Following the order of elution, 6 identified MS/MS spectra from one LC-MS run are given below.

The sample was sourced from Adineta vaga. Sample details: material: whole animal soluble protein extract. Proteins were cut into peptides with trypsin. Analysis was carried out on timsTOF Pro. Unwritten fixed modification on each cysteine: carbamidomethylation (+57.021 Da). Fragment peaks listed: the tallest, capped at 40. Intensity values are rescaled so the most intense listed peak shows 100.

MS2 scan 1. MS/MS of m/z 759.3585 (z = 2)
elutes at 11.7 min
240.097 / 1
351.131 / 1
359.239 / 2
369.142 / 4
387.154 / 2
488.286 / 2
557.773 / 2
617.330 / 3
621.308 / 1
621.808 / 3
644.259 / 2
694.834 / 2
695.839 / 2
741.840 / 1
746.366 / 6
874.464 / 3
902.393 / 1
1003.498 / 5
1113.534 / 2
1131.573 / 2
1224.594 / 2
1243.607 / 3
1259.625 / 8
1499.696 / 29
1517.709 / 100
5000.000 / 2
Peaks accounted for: [(1517.71, "parent"), (746.37, "y6"), (1003.50, "y8"), (369.14, "b3-H2O"), (1243.61, "y10-NH3"), (617.33, "y5"), (874.46, "y7"), (621.81, "y10-H2O++"), (359.24, "y3"), (644.26, "b5"), (387.15, "b3"), (557.77, "y9-NH3++"), (1113.53, "y9-H2O"), (488.29, "y4"), (1131.57, "y9"), (240.10, "b2-H2O")]
First choice: QEEQEKEEEALR [0.99]
Error: +1.3 ppm
Cleavages seen: 7 of 11
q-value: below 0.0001
Precursor neutral mass: 1516.702 Da

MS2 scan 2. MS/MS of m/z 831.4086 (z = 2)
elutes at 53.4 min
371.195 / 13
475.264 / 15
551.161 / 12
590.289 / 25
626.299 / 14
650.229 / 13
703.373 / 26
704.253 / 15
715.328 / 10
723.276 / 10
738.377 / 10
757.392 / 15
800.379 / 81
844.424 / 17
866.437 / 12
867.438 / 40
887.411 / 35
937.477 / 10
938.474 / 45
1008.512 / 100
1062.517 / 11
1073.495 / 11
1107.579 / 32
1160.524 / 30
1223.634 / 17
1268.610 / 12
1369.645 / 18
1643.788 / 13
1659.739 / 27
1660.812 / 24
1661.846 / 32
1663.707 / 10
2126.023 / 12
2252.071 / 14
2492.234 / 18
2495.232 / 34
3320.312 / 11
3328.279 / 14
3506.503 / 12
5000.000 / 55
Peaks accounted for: [(800.38, "y8"), (887.41, "y9"), (1160.52, "y11"), (844.42, "b8-H2O"), (757.39, "b7-H2O"), (371.20, "b4-H2O"), (1073.50, "y10")]
First choice: STVTLSWSPPEDTGGK [0.90]
Error: +4.9 ppm
Cleavages seen: 4 of 15
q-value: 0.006
Precursor neutral mass: 1660.803 Da

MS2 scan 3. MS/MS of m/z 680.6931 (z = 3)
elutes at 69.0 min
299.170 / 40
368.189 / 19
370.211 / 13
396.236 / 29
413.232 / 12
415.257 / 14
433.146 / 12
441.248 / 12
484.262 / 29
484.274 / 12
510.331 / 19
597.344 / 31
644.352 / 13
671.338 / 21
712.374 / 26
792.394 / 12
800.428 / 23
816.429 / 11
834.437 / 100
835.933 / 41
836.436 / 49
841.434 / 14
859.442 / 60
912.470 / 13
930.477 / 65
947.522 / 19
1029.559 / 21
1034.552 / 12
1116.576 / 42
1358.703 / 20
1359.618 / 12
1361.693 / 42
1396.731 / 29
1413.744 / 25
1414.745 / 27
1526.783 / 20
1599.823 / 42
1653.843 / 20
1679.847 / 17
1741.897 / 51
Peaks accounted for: [(930.48, "y8"), (859.44, "y7"), (1741.90, "y17"), (836.44, "y16++ 13C"), (1116.58, "y10"), (1599.82, "y15"), (835.93, "y16++"), (299.17, "b3"), (597.34, "y5"), (484.26, "y4"), (1396.73, "y13-H2O"), (1414.75, "y13"), (712.37, "y6"), (1029.56, "y9"), (1653.84, "y16-NH3"), (841.43, "y7-H2O"), (912.47, "y8-H2O"), (370.21, "b4"), (441.25, "b5"), (413.23, "y3")]
First choice: ANLAAGQQGLSVAFDLATHR [0.99]
Error: +1.3 ppm
Cleavages seen: 12 of 19
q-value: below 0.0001
Precursor neutral mass: 2039.057 Da

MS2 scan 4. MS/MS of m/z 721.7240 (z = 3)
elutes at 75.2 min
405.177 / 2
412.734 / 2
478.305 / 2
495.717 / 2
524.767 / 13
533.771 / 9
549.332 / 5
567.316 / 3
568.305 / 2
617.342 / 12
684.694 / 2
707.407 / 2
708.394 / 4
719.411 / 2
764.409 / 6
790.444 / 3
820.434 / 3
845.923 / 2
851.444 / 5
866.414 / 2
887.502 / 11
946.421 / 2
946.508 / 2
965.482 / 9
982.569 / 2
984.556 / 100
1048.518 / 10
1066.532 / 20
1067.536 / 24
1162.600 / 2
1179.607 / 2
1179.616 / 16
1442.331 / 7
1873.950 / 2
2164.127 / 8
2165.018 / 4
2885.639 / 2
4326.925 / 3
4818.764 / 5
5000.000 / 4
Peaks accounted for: [(984.56, "y10"), (1067.54, "b9 13C"), (1066.53, "b9"), (1179.62, "b10"), (524.77, "b9-H2O++"), (617.34, "b5"), (887.50, "y9"), (1048.52, "b9-H2O"), (533.77, "b9++"), (965.48, "b8"), (764.41, "b6"), (851.44, "b7"), (790.44, "y8"), (478.31, "int PPAIV"), (1162.60, "b10-NH3"), (719.41, "y7")]
First choice: SRPYLFSNTLPPAIVASAMK [0.90]
Error: -2.6 ppm
Cleavages seen: 9 of 19
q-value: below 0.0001
Precursor neutral mass: 2162.150 Da

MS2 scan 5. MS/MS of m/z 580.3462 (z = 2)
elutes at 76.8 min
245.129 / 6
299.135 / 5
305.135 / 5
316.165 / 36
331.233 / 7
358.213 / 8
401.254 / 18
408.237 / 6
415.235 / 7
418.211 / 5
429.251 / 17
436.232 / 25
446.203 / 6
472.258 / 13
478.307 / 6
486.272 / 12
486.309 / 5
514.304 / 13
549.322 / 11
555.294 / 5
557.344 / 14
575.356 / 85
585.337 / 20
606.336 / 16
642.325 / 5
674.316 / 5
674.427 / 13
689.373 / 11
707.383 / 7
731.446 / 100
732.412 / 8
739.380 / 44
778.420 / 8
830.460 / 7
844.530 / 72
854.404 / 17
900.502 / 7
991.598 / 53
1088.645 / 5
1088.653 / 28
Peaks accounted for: [(731.45, "y7"), (575.36, "y5"), (844.53, "y8"), (991.60, "y9"), (316.17, "b3"), (1088.65, "y10"), (585.34, "b6"), (401.25, "a4"), (429.25, "b4"), (557.34, "a6"), (514.30, "int PFLGV"), (674.43, "y6"), (486.27, "b5"), (358.21, "int PFL"), (415.24, "int PFLG"), (900.50, "b9"), (331.23, "y3"), (245.13, "int PF"), (478.31, "y4")]
First choice: APFLGVPFAIK [0.99]
Error: -2.0 ppm
Cleavages seen: 9 of 10
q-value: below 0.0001
Precursor neutral mass: 1158.678 Da

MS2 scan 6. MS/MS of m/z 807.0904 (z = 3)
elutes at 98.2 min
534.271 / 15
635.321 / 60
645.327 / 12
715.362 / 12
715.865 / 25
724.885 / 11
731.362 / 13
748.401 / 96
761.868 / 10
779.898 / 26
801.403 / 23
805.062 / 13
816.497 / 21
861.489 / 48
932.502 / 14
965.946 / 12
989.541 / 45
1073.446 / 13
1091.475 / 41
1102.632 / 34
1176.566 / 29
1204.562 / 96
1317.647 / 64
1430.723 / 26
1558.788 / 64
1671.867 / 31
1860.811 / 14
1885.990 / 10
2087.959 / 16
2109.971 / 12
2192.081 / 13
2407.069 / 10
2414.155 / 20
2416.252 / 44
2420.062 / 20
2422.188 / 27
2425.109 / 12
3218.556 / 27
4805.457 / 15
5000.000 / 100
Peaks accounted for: [(1204.56, "b10"), (748.40, "y6"), (1558.79, "b13"), (1317.65, "b11"), (635.32, "y5"), (861.49, "y7"), (989.54, "y8"), (1091.48, "b9"), (1102.63, "y9"), (1671.87, "b14"), (1176.57, "a10"), (1430.72, "b12"), (779.90, "b13++"), (715.87, "b12++"), (534.27, "y4"), (1885.99, "b16")]
First choice: YGDDLRQDQLILQIITLMDR [0.90]
Error: -3.4 ppm
Cleavages seen: 8 of 19
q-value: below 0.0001
Precursor neutral mass: 2418.249 Da